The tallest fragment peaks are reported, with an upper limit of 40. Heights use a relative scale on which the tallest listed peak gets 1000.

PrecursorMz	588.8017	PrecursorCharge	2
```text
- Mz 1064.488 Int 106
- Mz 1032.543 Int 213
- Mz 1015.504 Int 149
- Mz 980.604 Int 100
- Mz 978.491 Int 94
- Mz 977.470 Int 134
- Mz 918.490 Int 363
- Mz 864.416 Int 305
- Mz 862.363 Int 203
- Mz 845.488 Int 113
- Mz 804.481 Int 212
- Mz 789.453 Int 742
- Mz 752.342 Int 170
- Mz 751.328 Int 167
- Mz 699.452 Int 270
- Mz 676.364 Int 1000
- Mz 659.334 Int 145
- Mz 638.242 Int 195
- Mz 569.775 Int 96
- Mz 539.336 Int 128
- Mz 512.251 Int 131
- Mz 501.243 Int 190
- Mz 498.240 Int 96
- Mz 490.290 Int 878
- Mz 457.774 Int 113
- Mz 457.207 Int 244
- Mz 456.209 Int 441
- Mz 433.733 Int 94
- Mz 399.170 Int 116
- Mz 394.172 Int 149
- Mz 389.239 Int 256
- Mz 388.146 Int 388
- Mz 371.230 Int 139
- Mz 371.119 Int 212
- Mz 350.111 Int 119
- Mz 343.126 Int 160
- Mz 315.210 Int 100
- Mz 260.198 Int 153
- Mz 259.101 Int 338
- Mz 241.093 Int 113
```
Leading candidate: [Carbamidomethyl]-SNELWTEIK
Confidence in the match: probable, 90%
Modified residues: carbamidomethylation on the N-terminus
Theoretical neutral mass: 1175.5823 Da
Precursor error: +5.6 ppm
Explained intensity: 55%
Protein: Exportin-2 (CSE1L, P55060)
Location: 166-174
Species: Homo sapiens
Neutral mass: 1175.589 Da
Labelled peaks: y2 = 260.198, y3 = 389.239, y4 = 490.290, y5 = 676.364, y6 = 789.453, y7 = 918.490, y8 = 1032.543, b2 = 259.101, b3 = 388.146, y3-18 = 371.230, y5-17 = 659.334, y8-17 = 1015.504, b2-18 = 241.093, b3-17 = 371.119

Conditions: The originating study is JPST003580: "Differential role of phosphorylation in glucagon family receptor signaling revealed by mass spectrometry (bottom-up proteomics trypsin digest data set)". Species sampled: Homo sapiens. Experimental condition: strain: FreeStyle 293-F; material: cells; treatment: vehicle (DMSO); time: 10 min. Proteins were subjected to digestion with trypsin.